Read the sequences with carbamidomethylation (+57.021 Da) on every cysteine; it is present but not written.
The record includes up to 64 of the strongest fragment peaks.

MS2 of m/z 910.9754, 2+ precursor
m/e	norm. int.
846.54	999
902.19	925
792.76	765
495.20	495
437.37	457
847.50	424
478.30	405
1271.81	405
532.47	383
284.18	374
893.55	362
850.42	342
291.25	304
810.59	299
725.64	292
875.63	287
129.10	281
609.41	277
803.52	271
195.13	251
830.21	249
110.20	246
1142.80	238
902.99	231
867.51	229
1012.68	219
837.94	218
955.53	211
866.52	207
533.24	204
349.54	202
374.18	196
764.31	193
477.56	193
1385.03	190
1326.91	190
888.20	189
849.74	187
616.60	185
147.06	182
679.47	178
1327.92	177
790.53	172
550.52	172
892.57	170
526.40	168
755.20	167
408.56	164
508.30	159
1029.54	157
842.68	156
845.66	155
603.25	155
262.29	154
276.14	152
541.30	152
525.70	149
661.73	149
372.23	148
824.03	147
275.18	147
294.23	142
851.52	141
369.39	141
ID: HGNKLELYGSINPNHK
Probability correct: 99%
Also possible: none found
Modifications: none; Elemental formula: C80H125N25O24; Matched intensity: 46%; Backbone bonds with an ion: 12 of 15; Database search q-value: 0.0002; From protein: Porin-like protein BU359 (BU359, P57440); Residues: 30-45
Assignments: 129.10 (y1-H2O); 147.06 (y1); 195.13 (b2); 284.18 (y2); 291.25 (b3-H2O); 437.37 (b4); 478.30 (b8^2+ or y4-NH3); 495.20 (y4); 532.47 (b5-H2O); 550.52 (b5); 609.41 (y5); 679.47 (b6); 792.76 (b7); 842.68 (y15^2+); 866.52 (y8); 902.19 (p-H2O^2+); 955.53 (b8); 1012.68 (b9); 1029.54 (y9); 1142.80 (y10); 1271.81 (y11); 1326.91 (b12); 1327.92 (b12 M+1); 1385.03 (y12)

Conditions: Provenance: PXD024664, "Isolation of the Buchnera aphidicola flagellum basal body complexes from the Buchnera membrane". Sample species: Buchnera aphidicola str. APS (Acyrthosiphon pisum). Sample details: strain: APS (symbiont of Acyrthosiphon pisum); material: Buchnera cells isolated from pea aphids; host: Acyrthosiphon pisum line LSR1, 4th instar. Proteolytic enzyme: trypsin. Measurements were performed with Orbitrap Fusion as the instrument. Low-resolution MS/MS; allow 0.5 m/z on fragment masses.